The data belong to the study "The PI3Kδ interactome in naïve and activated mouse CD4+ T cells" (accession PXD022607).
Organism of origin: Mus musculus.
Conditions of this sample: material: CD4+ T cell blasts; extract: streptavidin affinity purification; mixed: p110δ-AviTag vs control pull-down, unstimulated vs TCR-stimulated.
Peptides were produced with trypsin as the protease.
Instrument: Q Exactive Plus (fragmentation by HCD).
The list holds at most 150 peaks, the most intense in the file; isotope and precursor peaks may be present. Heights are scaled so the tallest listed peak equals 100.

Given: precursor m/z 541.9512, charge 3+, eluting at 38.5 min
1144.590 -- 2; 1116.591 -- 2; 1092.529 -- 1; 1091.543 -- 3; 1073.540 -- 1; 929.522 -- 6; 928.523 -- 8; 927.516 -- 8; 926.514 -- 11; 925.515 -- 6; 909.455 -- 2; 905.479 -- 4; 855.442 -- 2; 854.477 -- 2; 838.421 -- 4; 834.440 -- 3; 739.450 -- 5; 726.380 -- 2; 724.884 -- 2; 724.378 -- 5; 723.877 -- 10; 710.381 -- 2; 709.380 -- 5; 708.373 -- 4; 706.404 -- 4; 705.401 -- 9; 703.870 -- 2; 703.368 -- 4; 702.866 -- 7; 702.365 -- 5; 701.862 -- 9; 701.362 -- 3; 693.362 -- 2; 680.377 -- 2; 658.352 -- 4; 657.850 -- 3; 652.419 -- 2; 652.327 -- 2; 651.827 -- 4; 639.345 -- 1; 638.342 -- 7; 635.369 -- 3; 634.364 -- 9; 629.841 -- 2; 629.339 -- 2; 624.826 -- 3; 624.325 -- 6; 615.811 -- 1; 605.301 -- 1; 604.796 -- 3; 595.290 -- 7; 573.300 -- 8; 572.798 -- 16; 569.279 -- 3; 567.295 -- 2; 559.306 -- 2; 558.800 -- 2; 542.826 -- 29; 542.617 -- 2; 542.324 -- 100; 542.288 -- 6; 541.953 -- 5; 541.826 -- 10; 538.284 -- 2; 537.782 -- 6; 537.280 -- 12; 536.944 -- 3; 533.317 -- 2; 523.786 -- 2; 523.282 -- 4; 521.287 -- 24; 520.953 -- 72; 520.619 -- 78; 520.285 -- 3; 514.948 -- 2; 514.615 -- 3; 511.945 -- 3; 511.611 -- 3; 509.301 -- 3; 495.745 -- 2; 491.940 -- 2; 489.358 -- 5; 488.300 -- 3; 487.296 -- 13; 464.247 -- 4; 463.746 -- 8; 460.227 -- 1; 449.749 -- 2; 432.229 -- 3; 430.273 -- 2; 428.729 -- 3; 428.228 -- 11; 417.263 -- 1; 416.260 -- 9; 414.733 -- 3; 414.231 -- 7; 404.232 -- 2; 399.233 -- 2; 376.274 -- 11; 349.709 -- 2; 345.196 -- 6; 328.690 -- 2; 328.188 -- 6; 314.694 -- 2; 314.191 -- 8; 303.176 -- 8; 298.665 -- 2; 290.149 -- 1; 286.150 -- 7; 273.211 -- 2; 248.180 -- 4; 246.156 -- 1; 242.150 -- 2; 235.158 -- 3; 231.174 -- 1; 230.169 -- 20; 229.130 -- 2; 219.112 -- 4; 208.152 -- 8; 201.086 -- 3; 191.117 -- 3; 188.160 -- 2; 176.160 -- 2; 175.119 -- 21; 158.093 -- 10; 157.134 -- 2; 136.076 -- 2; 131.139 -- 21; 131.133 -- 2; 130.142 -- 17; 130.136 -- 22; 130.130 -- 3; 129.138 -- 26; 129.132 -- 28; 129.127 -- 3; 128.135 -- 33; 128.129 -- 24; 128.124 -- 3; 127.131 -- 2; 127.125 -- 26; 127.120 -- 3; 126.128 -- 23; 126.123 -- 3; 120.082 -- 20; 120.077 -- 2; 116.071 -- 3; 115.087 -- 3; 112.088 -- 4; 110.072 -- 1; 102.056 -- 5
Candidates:
1. (+229.16)-M(+15.99)RGEAEAFAIGAR, probability 99%
PTMs: a TMT 6/10/11-plex tag on the N-terminus and oxidation on M1; Calculated monoisotopic mass: 1622.8402 Da; Share of listed intensity explained: 55%; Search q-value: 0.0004; Protein match: Flotillin-1 (Flot1, O08917); Residues: 318-330
Fragment matches:
ion	m/z
Imm-E	102.056
Imm-R-NH3	112.088
Imm-F	120.082
reporter	126.123
reporter	126.128
reporter	127.120
reporter	127.125
reporter	127.131
reporter	128.124
reporter	128.129
reporter	128.135
reporter	129.127
reporter	129.132
reporter	129.138
reporter	130.130
reporter	130.136
reporter	130.142
reporter	131.133
reporter	131.139
y1-NH3	158.093
y1	175.119
y2-NH3	229.130
tag ion	230.169
tag ion M+1	231.174
internal AIG	242.150
y2	246.156
y3-NH3	286.150
internal AFA	290.149
y3	303.176
y4-NH3	399.233
y4	416.260
y4 M+1	417.263
b6 2+	460.227
y5	487.296
y5 M+1	488.300
b7 2+	495.745
prec-CH4SO 3+	520.619
prec-CH4SO 3+ M+1	520.953
prec-CH4SO 3+ M+2	521.287
prec 3+	541.953
prec 3+ M+1	542.288
b8 2+	569.279
b9 2+	604.796
b9 2+ M+1	605.301
y12-NH3 2+	615.811
y12 2+	624.325
y12 2+ M+1	624.826
y6	634.364
y6 M+1	635.369
b4-H2O	701.362
y7	705.401
y7 M+1	706.404
y8	834.440
b6-CH4SO	855.442
y9	905.479
y11-H2O	1073.540
y11	1091.543
b9-CH4SO	1144.590